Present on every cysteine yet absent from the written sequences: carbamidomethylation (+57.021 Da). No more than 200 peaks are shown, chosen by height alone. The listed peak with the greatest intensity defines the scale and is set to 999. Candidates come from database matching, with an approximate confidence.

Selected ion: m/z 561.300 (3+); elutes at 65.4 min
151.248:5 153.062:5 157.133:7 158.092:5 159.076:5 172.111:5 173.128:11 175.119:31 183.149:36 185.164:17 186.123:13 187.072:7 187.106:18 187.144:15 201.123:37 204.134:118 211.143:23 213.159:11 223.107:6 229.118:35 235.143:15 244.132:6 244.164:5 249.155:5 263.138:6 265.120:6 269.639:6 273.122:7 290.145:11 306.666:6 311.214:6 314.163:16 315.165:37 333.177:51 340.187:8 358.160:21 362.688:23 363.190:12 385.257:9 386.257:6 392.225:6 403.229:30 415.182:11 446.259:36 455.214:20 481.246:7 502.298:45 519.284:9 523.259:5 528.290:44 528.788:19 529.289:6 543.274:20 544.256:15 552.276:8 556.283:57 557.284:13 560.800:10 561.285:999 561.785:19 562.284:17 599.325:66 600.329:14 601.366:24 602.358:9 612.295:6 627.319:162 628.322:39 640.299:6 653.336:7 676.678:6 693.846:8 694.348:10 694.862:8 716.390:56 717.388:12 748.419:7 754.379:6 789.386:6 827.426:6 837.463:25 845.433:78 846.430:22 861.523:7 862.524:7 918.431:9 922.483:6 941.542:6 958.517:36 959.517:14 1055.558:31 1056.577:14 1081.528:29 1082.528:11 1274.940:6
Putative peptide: RASPSGAPLEDVVIDR - 99%
Modifications: none
Formula: C71H120N22O25
Monoisotopic mass: 1680.8795 Da
Explained intensity: 41%
Precursor neutral mass: 1680.878 Da
Cleavage: one end was not made by the enzyme
Order taken from the database: R1-S3, P4-G6
Fragment matches: y1 175.119, y2 290.145, y3 403.229, y4 502.298, y5 601.366, y6 716.390, y7 845.433, y8 958.517, y9²⁺ 528.290, b3²⁺ 158.092, b6 556.283, b7 627.319, b7²⁺ 314.163, b8²⁺ 362.688, b9 837.463, b11 1081.528, y2-NH3 273.122, y7-H2O 827.426, y9-H2O²⁺ 519.284, b5-H2O 481.246, b6-H2O²⁺ 269.639, a7 599.325, int(AS) 159.076, int(PL-CO) 183.149, int(VI-CO) 185.164, int(ID-CO) 201.123, int(PL) 211.143, int(VI) 213.159, int(ID) 229.118, int(PLE) 340.187, int(LED) 358.160, int(PLED) 455.214, b8²⁺ iso1 363.190, y9²⁺ iso1 528.788, y9²⁺ iso2 529.289, b6 iso1 557.284, a7 iso1 600.329, b7 iso1 628.322, y6 iso1 717.388, y7 iso1 846.430, y8 iso1 959.517, b11 iso1 1082.528

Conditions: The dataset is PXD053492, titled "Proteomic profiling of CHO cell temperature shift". The sample under study is from Cricetulus griseus. Sample details: strain: CHO-K1 (monoclonal antibody producing); material: cells; medium: SFM-II; treatment: 37 °C (no shift). Digestion of the proteins employed trypsin. How were the spectra acquired? On Orbitrap Eclipse, using HCD.